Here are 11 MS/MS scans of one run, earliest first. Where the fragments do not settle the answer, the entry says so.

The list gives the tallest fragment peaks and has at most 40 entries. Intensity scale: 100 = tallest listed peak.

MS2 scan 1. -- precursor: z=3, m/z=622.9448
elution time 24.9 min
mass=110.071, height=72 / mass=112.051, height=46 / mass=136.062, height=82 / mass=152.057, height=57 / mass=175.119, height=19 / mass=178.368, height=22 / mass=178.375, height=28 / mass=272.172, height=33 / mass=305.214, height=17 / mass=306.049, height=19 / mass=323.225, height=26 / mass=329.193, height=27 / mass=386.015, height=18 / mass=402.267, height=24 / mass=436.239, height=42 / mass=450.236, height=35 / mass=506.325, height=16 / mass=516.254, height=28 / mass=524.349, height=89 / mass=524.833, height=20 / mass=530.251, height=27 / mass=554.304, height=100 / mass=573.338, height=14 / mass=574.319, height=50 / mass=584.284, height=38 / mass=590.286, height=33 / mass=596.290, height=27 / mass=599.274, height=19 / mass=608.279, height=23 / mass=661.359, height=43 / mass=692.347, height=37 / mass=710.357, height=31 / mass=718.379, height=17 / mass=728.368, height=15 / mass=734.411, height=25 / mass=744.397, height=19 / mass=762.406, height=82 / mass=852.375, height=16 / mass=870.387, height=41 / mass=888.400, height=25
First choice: [+304.2071]-GGAGGGTHC[+57.0215]SS[+79.9663]PQGPR (90%); [+304.2071]-GGAGGGTHC[+57.0215]S[+79.9663]SPQGPR (10%)
Too few site-determining ions to place the modification firmly.
Labelled peaks under the best match:
mass=110.071, height=72 (immonium H) / mass=112.051, height=46 (none) / mass=136.062, height=82 (none) / mass=152.057, height=57 (none) / mass=175.119, height=19 (y1) / mass=178.368, height=22 (none) / mass=178.375, height=28 (none) / mass=272.172, height=33 (y2) / mass=305.214, height=17 (whole tag) / mass=306.049, height=19 (none) / mass=323.225, height=26 (none) / mass=329.193, height=27 (y3) / mass=386.015, height=18 (none) / mass=402.267, height=24 (none) / mass=436.239, height=42 (none) / mass=450.236, height=35 (b8++) / mass=506.325, height=16 (none) / mass=516.254, height=28 (none) / mass=524.349, height=89 (none) / mass=524.833, height=20 (none) / mass=530.251, height=27 (b9++) / mass=554.304, height=100 (y5) / mass=573.338, height=14 (none) / mass=574.319, height=50 (none) / mass=584.284, height=38 (none) / mass=590.286, height=33 (precursor-H3PO4+++) / mass=596.290, height=27 (none) / mass=599.274, height=19 (none) / mass=608.279, height=23 (b11-H3PO4++) / mass=661.359, height=43 (b6) / mass=692.347, height=37 (none) / mass=710.357, height=31 (y7-H3PO4) / mass=718.379, height=17 (none) / mass=728.368, height=15 (none) / mass=734.411, height=25 (a7) / mass=744.397, height=19 (b7-H2O) / mass=762.406, height=82 (b7) / mass=852.375, height=16 (none) / mass=870.387, height=41 (y8-H3PO4) / mass=888.400, height=25 (none)

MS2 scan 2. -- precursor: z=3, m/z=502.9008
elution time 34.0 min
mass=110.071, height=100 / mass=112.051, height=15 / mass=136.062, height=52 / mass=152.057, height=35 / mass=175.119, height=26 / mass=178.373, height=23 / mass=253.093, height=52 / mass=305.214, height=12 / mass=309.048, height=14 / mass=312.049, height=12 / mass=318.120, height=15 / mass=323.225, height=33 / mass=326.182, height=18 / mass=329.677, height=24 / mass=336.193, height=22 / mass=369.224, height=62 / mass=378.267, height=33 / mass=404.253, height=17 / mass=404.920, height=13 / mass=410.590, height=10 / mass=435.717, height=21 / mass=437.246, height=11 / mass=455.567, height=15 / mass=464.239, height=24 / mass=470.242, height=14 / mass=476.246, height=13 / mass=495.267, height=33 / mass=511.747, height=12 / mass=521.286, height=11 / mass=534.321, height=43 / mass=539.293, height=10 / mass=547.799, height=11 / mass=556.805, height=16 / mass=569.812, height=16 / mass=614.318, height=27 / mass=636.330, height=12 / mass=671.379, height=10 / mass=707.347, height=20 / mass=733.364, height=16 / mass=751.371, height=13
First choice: [+304.2071]-HDTPDTS[+79.9663]PPR (80%); [+304.2071]-HDTPDT[+79.9663]SPPR (10%)
Too few site-determining ions to place the modification firmly.
Labelled peaks under the best match:
mass=110.071, height=100 (immonium H) / mass=112.051, height=15 (none) / mass=136.062, height=52 (none) / mass=152.057, height=35 (none) / mass=175.119, height=26 (y1) / mass=178.373, height=23 (none) / mass=253.093, height=52 (none) / mass=305.214, height=12 (whole tag) / mass=309.048, height=14 (none) / mass=312.049, height=12 (none) / mass=318.120, height=15 (none) / mass=323.225, height=33 (none) / mass=326.182, height=18 (none) / mass=329.677, height=24 (b3++) / mass=336.193, height=22 (none) / mass=369.224, height=62 (y3) / mass=378.267, height=33 (none) / mass=404.253, height=17 (none) / mass=404.920, height=13 (none) / mass=410.590, height=10 (none) / mass=435.717, height=21 (b5++) / mass=437.246, height=11 (none) / mass=455.567, height=15 (none) / mass=464.239, height=24 (none) / mass=470.242, height=14 (precursor-H3PO4+++) / mass=476.246, height=13 (none) / mass=495.267, height=33 (none) / mass=511.747, height=12 (none) / mass=521.286, height=11 (none) / mass=534.321, height=43 (none) / mass=539.293, height=10 (b2-H2O) / mass=547.799, height=11 (none) / mass=556.805, height=16 (none) / mass=569.812, height=16 (none) / mass=614.318, height=27 (none) / mass=636.330, height=12 (none) / mass=671.379, height=10 (none) / mass=707.347, height=20 (none) / mass=733.364, height=16 (none) / mass=751.371, height=13 (y7-H3PO4)

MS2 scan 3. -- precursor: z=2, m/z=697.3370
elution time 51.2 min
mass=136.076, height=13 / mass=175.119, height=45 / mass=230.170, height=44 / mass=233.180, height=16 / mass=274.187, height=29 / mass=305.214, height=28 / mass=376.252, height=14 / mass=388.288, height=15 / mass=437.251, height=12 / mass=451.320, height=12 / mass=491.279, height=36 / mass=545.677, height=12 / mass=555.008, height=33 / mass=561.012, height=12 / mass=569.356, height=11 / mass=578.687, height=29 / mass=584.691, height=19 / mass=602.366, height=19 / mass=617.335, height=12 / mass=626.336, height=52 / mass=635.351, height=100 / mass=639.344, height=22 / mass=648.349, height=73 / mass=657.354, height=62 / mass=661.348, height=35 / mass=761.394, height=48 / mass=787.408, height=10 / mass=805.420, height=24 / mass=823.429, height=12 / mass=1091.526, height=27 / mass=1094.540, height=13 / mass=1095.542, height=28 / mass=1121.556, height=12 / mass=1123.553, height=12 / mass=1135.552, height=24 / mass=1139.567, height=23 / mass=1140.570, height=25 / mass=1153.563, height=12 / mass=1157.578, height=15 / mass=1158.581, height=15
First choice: [+304.2071]-ADTS[+79.9663]PTYVR (95%); [+304.2071]-ADT[+79.9663]SPTYVR (5%)
Too few site-determining ions to place the modification firmly.
Labelled peaks under the best match:
mass=136.076, height=13 (immonium Y) / mass=175.119, height=45 (y1) / mass=230.170, height=44 (none) / mass=233.180, height=16 (none) / mass=274.187, height=29 (y2) / mass=305.214, height=28 (whole tag) / mass=376.252, height=14 (b1) / mass=388.288, height=15 (none) / mass=437.251, height=12 (y3) / mass=451.320, height=12 (none) / mass=491.279, height=36 (b2) / mass=545.677, height=12 (none) / mass=555.008, height=33 (none) / mass=561.012, height=12 (none) / mass=569.356, height=11 (none) / mass=578.687, height=29 (none) / mass=584.691, height=19 (none) / mass=602.366, height=19 (none) / mass=617.335, height=12 (y5-H2O) / mass=626.336, height=52 (none) / mass=635.351, height=100 (y5) / mass=639.344, height=22 (none) / mass=648.349, height=73 (precursor-H3PO4++) / mass=657.354, height=62 (none) / mass=661.348, height=35 (b4-H3PO4) / mass=761.394, height=48 (none) / mass=787.408, height=10 (none) / mass=805.420, height=24 (y7-H3PO4) / mass=823.429, height=12 (none) / mass=1091.526, height=27 (none) / mass=1094.540, height=13 (none) / mass=1095.542, height=28 (none) / mass=1121.556, height=12 (none) / mass=1123.553, height=12 (none) / mass=1135.552, height=24 (none) / mass=1139.567, height=23 (none) / mass=1140.570, height=25 (none) / mass=1153.563, height=12 (none) / mass=1157.578, height=15 (none) / mass=1158.581, height=15 (none)

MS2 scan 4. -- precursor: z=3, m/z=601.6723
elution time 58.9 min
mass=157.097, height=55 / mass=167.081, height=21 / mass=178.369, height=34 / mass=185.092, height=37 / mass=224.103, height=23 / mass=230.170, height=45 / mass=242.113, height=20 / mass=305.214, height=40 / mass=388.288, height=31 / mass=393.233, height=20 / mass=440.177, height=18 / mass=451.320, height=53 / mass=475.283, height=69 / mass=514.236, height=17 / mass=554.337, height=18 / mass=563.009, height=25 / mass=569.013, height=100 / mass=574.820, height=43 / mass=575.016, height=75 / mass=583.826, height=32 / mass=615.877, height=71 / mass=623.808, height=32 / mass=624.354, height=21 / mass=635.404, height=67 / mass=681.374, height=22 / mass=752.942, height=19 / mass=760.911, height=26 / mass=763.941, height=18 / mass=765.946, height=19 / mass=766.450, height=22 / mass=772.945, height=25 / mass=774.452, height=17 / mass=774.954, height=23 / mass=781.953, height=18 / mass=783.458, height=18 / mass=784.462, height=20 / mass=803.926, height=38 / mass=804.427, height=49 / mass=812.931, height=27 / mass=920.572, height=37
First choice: [+304.2071]-TS[+79.9663]PGRPLGTTK[+304.2071] (85%); [+304.2071]-T[+79.9663]SPGRPLGTTK[+304.2071] (5%)
Too few site-determining ions to place the modification firmly.
Labelled peaks under the best match:
mass=157.097, height=55 (none) / mass=167.081, height=21 (none) / mass=178.369, height=34 (none) / mass=185.092, height=37 (none) / mass=224.103, height=23 (none) / mass=230.170, height=45 (none) / mass=242.113, height=20 (none) / mass=305.214, height=40 (whole tag) / mass=388.288, height=31 (none) / mass=393.233, height=20 (b5-H3PO4++) / mass=440.177, height=18 (none) / mass=451.320, height=53 (y1) / mass=475.283, height=69 (b2-H3PO4) / mass=514.236, height=17 (none) / mass=554.337, height=18 (none) / mass=563.009, height=25 (none) / mass=569.013, height=100 (precursor-H3PO4+++) / mass=574.820, height=43 (none) / mass=575.016, height=75 (none) / mass=583.826, height=32 (none) / mass=615.877, height=71 (y9++) / mass=623.808, height=32 (none) / mass=624.354, height=21 (none) / mass=635.404, height=67 (y3-H2O) / mass=681.374, height=22 (none) / mass=752.942, height=19 (none) / mass=760.911, height=26 (none) / mass=763.941, height=18 (none) / mass=765.946, height=19 (none) / mass=766.450, height=22 (none) / mass=772.945, height=25 (none) / mass=774.452, height=17 (none) / mass=774.954, height=23 (none) / mass=781.953, height=18 (none) / mass=783.458, height=18 (none) / mass=784.462, height=20 (none) / mass=803.926, height=38 (none) / mass=804.427, height=49 (none) / mass=812.931, height=27 (none) / mass=920.572, height=37 (y6)

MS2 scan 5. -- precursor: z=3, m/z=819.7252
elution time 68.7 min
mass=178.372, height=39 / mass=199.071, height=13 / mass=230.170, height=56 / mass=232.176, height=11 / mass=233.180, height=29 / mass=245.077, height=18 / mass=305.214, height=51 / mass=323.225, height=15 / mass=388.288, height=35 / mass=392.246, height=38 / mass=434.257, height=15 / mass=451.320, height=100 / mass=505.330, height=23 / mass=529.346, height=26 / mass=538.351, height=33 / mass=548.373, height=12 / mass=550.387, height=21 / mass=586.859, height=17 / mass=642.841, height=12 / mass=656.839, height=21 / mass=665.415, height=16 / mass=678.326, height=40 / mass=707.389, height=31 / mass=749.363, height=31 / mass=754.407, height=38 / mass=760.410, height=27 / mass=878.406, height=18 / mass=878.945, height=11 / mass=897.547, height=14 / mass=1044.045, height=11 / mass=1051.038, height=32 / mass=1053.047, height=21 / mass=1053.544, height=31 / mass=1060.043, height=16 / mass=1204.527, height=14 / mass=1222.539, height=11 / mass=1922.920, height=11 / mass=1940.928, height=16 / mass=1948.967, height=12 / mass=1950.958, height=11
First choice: [+304.2071]-SLSDS[+79.9663]ES[+79.9663]DDSK[+304.2071]SK[+304.2071] (90%)
Labelled peaks:
mass=178.372, height=39 (none) / mass=199.071, height=13 (none) / mass=230.170, height=56 (none) / mass=232.176, height=11 (none) / mass=233.180, height=29 (none) / mass=245.077, height=18 (none) / mass=305.214, height=51 (whole tag) / mass=323.225, height=15 (none) / mass=388.288, height=35 (none) / mass=392.246, height=38 (b1) / mass=434.257, height=15 (none) / mass=451.320, height=100 (y1) / mass=505.330, height=23 (b2) / mass=529.346, height=26 (y4++) / mass=538.351, height=33 (y2) / mass=548.373, height=12 (none) / mass=550.387, height=21 (none) / mass=586.859, height=17 (y5++) / mass=642.841, height=12 (none) / mass=656.839, height=21 (none) / mass=665.415, height=16 (none) / mass=678.326, height=40 (none) / mass=707.389, height=31 (b4) / mass=749.363, height=31 (none) / mass=754.407, height=38 (none) / mass=760.410, height=27 (none) / mass=878.406, height=18 (none) / mass=878.945, height=11 (none) / mass=897.547, height=14 (none) / mass=1044.045, height=11 (none) / mass=1051.038, height=32 (none) / mass=1053.047, height=21 (none) / mass=1053.544, height=31 (none) / mass=1060.043, height=16 (none) / mass=1204.527, height=14 (none) / mass=1222.539, height=11 (none) / mass=1922.920, height=11 (none) / mass=1940.928, height=16 (none) / mass=1948.967, height=12 (none) / mass=1950.958, height=11 (none)

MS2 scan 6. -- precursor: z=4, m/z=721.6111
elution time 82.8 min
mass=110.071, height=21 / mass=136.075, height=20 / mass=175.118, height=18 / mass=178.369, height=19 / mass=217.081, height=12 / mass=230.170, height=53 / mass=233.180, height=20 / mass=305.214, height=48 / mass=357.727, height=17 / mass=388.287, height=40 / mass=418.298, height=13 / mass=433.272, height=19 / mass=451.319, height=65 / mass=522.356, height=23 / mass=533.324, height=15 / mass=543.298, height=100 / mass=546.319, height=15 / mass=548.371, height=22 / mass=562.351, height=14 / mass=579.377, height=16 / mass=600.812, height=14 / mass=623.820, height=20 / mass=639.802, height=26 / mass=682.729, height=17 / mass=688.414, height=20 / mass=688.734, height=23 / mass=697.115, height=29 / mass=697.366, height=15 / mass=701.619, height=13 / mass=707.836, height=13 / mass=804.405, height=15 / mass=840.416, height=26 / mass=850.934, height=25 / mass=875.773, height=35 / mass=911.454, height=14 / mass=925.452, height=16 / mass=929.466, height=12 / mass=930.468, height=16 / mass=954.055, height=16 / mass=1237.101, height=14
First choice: [+304.2071]-S[+79.9663]K[+304.2071]SYDEGLDDYREDAK[+304.2071] (45%); [+304.2071]-SK[+304.2071]S[+79.9663]YDEGLDDYREDAK[+304.2071] (40%)
Too few site-determining ions to place the modification firmly.
Labelled peaks under the best match:
mass=110.071, height=21 (none) / mass=136.075, height=20 (immonium Y) / mass=175.118, height=18 (none) / mass=178.369, height=19 (none) / mass=217.081, height=12 (none) / mass=230.170, height=53 (none) / mass=233.180, height=20 (none) / mass=305.214, height=48 (whole tag) / mass=357.727, height=17 (none) / mass=388.287, height=40 (none) / mass=418.298, height=13 (none) / mass=433.272, height=19 (none) / mass=451.319, height=65 (y1) / mass=522.356, height=23 (y2) / mass=533.324, height=15 (none) / mass=543.298, height=100 (y6++) / mass=546.319, height=15 (none) / mass=548.371, height=22 (none) / mass=562.351, height=14 (none) / mass=579.377, height=16 (none) / mass=600.812, height=14 (y7++) / mass=623.820, height=20 (none) / mass=639.802, height=26 (none) / mass=682.729, height=17 (none) / mass=688.414, height=20 (none) / mass=688.734, height=23 (none) / mass=697.115, height=29 (precursor-H3PO4++++) / mass=697.366, height=15 (precursor-H3PO4++++ M+1) / mass=701.619, height=13 (none) / mass=707.836, height=13 (none) / mass=804.405, height=15 (none) / mass=840.416, height=26 (none) / mass=850.934, height=25 (b10-H3PO4++) / mass=875.773, height=35 (none) / mass=911.454, height=14 (none) / mass=925.452, height=16 (none) / mass=929.466, height=12 (none) / mass=930.468, height=16 (none) / mass=954.055, height=16 (none) / mass=1237.101, height=14 (none)

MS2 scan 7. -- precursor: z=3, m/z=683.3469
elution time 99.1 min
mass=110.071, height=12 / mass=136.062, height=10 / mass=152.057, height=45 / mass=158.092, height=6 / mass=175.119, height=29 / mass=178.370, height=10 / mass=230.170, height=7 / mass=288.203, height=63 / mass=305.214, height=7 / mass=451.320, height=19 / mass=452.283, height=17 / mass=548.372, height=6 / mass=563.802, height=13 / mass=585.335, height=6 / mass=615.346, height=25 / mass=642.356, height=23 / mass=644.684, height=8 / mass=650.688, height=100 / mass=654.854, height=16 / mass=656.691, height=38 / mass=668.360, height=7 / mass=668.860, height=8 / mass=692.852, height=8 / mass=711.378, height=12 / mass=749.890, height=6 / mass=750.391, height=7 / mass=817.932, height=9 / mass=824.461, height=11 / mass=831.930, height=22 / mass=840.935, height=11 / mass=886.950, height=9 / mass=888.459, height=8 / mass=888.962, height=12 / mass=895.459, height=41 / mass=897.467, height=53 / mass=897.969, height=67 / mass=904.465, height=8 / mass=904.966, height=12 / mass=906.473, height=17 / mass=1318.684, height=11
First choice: [+304.2071]-FYPNSGRLS[+79.9663]GPAELR (99%)
Labelled peaks:
mass=110.071, height=12 (none) / mass=136.062, height=10 (none) / mass=152.057, height=45 (none) / mass=158.092, height=6 (y1-NH3) / mass=175.119, height=29 (y1) / mass=178.370, height=10 (none) / mass=230.170, height=7 (none) / mass=288.203, height=63 (y2) / mass=305.214, height=7 (whole tag) / mass=451.320, height=19 (none) / mass=452.283, height=17 (b1) / mass=548.372, height=6 (none) / mass=563.802, height=13 (b7++) / mass=585.335, height=6 (y5) / mass=615.346, height=25 (b2) / mass=642.356, height=23 (y6) / mass=644.684, height=8 (none) / mass=650.688, height=100 (precursor-H3PO4+++) / mass=654.854, height=16 (b9-H3PO4++) / mass=656.691, height=38 (none) / mass=668.360, height=7 (y13-H3PO4++) / mass=668.860, height=8 (y13-H3PO4++ M+1) / mass=692.852, height=8 (none) / mass=711.378, height=12 (y7-H3PO4) / mass=749.890, height=6 (y14-H3PO4++) / mass=750.391, height=7 (y14-H3PO4++ M+1) / mass=817.932, height=9 (none) / mass=824.461, height=11 (y8-H3PO4) / mass=831.930, height=22 (b13-H3PO4++) / mass=840.935, height=11 (none) / mass=886.950, height=9 (none) / mass=888.459, height=8 (none) / mass=888.962, height=12 (none) / mass=895.459, height=41 (b5-H2O) / mass=897.467, height=53 (none) / mass=897.969, height=67 (none) / mass=904.465, height=8 (none) / mass=904.966, height=12 (none) / mass=906.473, height=17 (none) / mass=1318.684, height=11 (none)

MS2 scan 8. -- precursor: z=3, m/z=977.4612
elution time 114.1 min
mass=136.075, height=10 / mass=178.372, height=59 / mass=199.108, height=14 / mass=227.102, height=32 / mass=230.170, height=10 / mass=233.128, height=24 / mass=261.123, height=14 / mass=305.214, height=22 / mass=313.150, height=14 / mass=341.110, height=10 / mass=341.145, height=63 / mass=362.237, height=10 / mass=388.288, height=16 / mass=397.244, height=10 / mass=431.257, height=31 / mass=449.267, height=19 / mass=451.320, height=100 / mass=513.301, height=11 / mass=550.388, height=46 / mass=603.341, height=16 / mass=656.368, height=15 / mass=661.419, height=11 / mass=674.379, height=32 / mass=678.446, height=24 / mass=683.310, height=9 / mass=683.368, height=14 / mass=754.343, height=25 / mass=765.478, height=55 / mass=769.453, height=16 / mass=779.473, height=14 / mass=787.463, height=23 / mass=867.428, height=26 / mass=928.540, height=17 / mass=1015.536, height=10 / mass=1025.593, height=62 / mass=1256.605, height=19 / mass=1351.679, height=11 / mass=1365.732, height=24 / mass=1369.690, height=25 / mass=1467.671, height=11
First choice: [+304.2071]-GS[+79.9663]PGALSS[+79.9663]DSELPENPYSQVK[+304.2071] (35%); [+304.2071]-GS[+79.9663]PGALSSDS[+79.9663]ELPENPYSQVK[+304.2071] (30%); [+304.2071]-GS[+79.9663]PGALS[+79.9663]SDSELPENPYSQVK[+304.2071] (30%)
Too few site-determining ions to place the modification firmly.
Labelled peaks under the best match:
mass=136.075, height=10 (immonium Y) / mass=178.372, height=59 (none) / mass=199.108, height=14 (int(PE-CO)) / mass=227.102, height=32 (int(PE)) / mass=230.170, height=10 (none) / mass=233.128, height=24 (int(PY-CO)) / mass=261.123, height=14 (int(PY)) / mass=305.214, height=22 (whole tag) / mass=313.150, height=14 (none) / mass=341.110, height=10 (none) / mass=341.145, height=63 (int(PEN)) / mass=362.237, height=10 (b1) / mass=388.288, height=16 (none) / mass=397.244, height=10 (none) / mass=431.257, height=31 (b2-H3PO4) / mass=449.267, height=19 (none) / mass=451.320, height=100 (y1) / mass=513.301, height=11 (y6++) / mass=550.388, height=46 (y2) / mass=603.341, height=16 (none) / mass=656.368, height=15 (b5-H3PO4) / mass=661.419, height=11 (y3-NH3) / mass=674.379, height=32 (none) / mass=678.446, height=24 (y3) / mass=683.310, height=9 (b4) / mass=683.368, height=14 (y9++) / mass=754.343, height=25 (b5) / mass=765.478, height=55 (y4) / mass=769.453, height=16 (b6-H3PO4) / mass=779.473, height=14 (none) / mass=787.463, height=23 (none) / mass=867.428, height=26 (b6) / mass=928.540, height=17 (y5) / mass=1015.536, height=10 (none) / mass=1025.593, height=62 (y6) / mass=1256.605, height=19 (none) / mass=1351.679, height=11 (none) / mass=1365.732, height=24 (y9) / mass=1369.690, height=25 (none) / mass=1467.671, height=11 (b12-H3PO4)

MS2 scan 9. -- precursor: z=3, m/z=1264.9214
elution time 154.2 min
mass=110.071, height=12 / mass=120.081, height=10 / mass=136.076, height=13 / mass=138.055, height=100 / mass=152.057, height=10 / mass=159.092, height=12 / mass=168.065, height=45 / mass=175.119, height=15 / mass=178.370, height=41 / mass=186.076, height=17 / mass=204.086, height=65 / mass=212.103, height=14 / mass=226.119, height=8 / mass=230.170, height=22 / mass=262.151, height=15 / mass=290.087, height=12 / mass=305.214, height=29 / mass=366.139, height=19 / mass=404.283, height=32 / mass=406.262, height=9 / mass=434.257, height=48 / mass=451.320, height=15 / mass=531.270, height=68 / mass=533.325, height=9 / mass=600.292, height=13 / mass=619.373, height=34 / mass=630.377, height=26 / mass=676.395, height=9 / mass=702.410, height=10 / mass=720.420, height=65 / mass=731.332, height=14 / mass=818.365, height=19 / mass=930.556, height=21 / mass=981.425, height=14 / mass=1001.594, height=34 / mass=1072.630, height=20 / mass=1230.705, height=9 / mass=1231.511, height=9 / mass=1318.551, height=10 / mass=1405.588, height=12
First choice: [+304.2071]-VSQTPIAAGTGPNFSLSDLESSSYYSMS[+79.9663]PGAMR (99%)
Labelled peaks:
mass=110.071, height=12 (none) / mass=120.081, height=10 (immonium F) / mass=136.076, height=13 (immonium Y) / mass=138.055, height=100 (none) / mass=152.057, height=10 (none) / mass=159.092, height=12 (none) / mass=168.065, height=45 (none) / mass=175.119, height=15 (y1) / mass=178.370, height=41 (none) / mass=186.076, height=17 (none) / mass=204.086, height=65 (none) / mass=212.103, height=14 (int(PN)) / mass=226.119, height=8 (int(PGA)) / mass=230.170, height=22 (none) / mass=262.151, height=15 (none) / mass=290.087, height=12 (none) / mass=305.214, height=29 (whole tag) / mass=366.139, height=19 (none) / mass=404.283, height=32 (b1) / mass=406.262, height=9 (none) / mass=434.257, height=48 (none) / mass=451.320, height=15 (none) / mass=531.270, height=68 (y5) / mass=533.325, height=9 (none) / mass=600.292, height=13 (y6-H3PO4) / mass=619.373, height=34 (b3) / mass=630.377, height=26 (none) / mass=676.395, height=9 (none) / mass=702.410, height=10 (b4-H2O) / mass=720.420, height=65 (b4) / mass=731.332, height=14 (y7-H3PO4) / mass=818.365, height=19 (y8-H3PO4) / mass=930.556, height=21 (b6) / mass=981.425, height=14 (y9-H3PO4) / mass=1001.594, height=34 (b7) / mass=1072.630, height=20 (b8) / mass=1230.705, height=9 (b10) / mass=1231.511, height=9 (y11-H3PO4) / mass=1318.551, height=10 (y12-H3PO4) / mass=1405.588, height=12 (y13-H3PO4)

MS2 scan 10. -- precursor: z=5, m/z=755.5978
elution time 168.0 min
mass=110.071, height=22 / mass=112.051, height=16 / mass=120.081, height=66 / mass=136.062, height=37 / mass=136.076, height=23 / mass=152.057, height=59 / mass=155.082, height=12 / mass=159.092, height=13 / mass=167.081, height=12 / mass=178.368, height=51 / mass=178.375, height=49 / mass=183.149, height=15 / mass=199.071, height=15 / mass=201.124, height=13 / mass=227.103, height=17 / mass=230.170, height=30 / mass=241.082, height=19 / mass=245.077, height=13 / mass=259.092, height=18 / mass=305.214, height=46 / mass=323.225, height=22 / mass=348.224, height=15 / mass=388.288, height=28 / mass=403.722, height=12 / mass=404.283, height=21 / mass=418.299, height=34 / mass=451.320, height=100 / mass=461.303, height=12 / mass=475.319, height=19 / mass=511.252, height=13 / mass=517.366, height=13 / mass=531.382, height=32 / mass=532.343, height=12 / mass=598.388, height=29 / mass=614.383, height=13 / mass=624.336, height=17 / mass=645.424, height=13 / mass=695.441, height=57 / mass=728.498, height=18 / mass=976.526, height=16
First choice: [+304.2071]-VLQESDVS[+79.9663]PSSSTTSLPISPLTEEPLPFK[+304.2071] (65%); [+304.2071]-VLQESDVSPSSSTTSLPIS[+79.9663]PLTEEPLPFK[+304.2071] (10%)
Too few site-determining ions to place the modification firmly.
Labelled peaks under the best match:
mass=110.071, height=22 (none) / mass=112.051, height=16 (none) / mass=120.081, height=66 (immonium F) / mass=136.062, height=37 (none) / mass=136.076, height=23 (none) / mass=152.057, height=59 (none) / mass=155.082, height=12 (none) / mass=159.092, height=13 (none) / mass=167.081, height=12 (none) / mass=178.368, height=51 (none) / mass=178.375, height=49 (none) / mass=183.149, height=15 (none) / mass=199.071, height=15 (none) / mass=201.124, height=13 (none) / mass=227.103, height=17 (none) / mass=230.170, height=30 (none) / mass=241.082, height=19 (none) / mass=245.077, height=13 (none) / mass=259.092, height=18 (none) / mass=305.214, height=46 (whole tag) / mass=323.225, height=22 (none) / mass=348.224, height=15 (y3++) / mass=388.288, height=28 (none) / mass=403.722, height=12 (none) / mass=404.283, height=21 (b1) / mass=418.299, height=34 (none) / mass=451.320, height=100 (y1) / mass=461.303, height=12 (none) / mass=475.319, height=19 (none) / mass=511.252, height=13 (none) / mass=517.366, height=13 (b2) / mass=531.382, height=32 (none) / mass=532.343, height=12 (none) / mass=598.388, height=29 (y2) / mass=614.383, height=13 (none) / mass=624.336, height=17 (none) / mass=645.424, height=13 (b3) / mass=695.441, height=57 (y3) / mass=728.498, height=18 (none) / mass=976.526, height=16 (b6)

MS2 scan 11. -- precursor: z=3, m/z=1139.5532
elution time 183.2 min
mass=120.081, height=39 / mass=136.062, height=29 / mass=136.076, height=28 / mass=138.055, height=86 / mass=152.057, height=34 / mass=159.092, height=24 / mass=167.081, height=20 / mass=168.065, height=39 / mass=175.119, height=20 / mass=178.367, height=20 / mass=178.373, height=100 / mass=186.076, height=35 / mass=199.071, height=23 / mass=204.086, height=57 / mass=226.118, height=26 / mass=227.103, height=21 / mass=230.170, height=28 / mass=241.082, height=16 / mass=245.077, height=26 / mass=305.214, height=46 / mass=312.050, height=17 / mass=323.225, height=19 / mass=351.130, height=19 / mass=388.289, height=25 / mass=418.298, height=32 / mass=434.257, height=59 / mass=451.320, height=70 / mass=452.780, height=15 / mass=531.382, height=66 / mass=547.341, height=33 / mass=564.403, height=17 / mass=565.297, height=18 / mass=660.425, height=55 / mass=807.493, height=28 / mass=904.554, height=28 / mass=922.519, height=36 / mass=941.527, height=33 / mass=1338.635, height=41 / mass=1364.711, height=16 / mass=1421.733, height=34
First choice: [+304.2071]-ELLFDEGDDIMTTLGFEDS[+79.9663]PK[+304.2071]AER (90%)
Labelled peaks:
mass=120.081, height=39 (immonium F) / mass=136.062, height=29 (none) / mass=136.076, height=28 (none) / mass=138.055, height=86 (none) / mass=152.057, height=34 (none) / mass=159.092, height=24 (none) / mass=167.081, height=20 (none) / mass=168.065, height=39 (none) / mass=175.119, height=20 (y1) / mass=178.367, height=20 (none) / mass=178.373, height=100 (none) / mass=186.076, height=35 (none) / mass=199.071, height=23 (none) / mass=204.086, height=57 (none) / mass=226.118, height=26 (none) / mass=227.103, height=21 (none) / mass=230.170, height=28 (none) / mass=241.082, height=16 (none) / mass=245.077, height=26 (none) / mass=305.214, height=46 (whole tag) / mass=312.050, height=17 (none) / mass=323.225, height=19 (none) / mass=351.130, height=19 (none) / mass=388.289, height=25 (none) / mass=418.298, height=32 (none) / mass=434.257, height=59 (b1) / mass=451.320, height=70 (none) / mass=452.780, height=15 (y5++) / mass=531.382, height=66 (none) / mass=547.341, height=33 (b2) / mass=564.403, height=17 (none) / mass=565.297, height=18 (none) / mass=660.425, height=55 (b3) / mass=807.493, height=28 (b4) / mass=904.554, height=28 (y5) / mass=922.519, height=36 (b5) / mass=941.527, height=33 (none) / mass=1338.635, height=41 (b9) / mass=1364.711, height=16 (y9-H3PO4) / mass=1421.733, height=34 (y10-H3PO4)

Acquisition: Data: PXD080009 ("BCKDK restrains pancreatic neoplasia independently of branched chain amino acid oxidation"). Source species: Mus musculus. Mouse pancreas tissue from a KRAS G12D PanIN model was analysed to study the role of BCKDK and BCKDH complex loss in pancreatic neoplasia. Phosphopeptides were enriched and quantified with TMT 16-plex labelling. The sample: material: pancreas tissue; extract: phosphopeptide enrichment (Fe-NTA). Proteins were cut into peptides with trypsin. Instrument used: Orbitrap Fusion Lumos. Fragmentation used: HCD.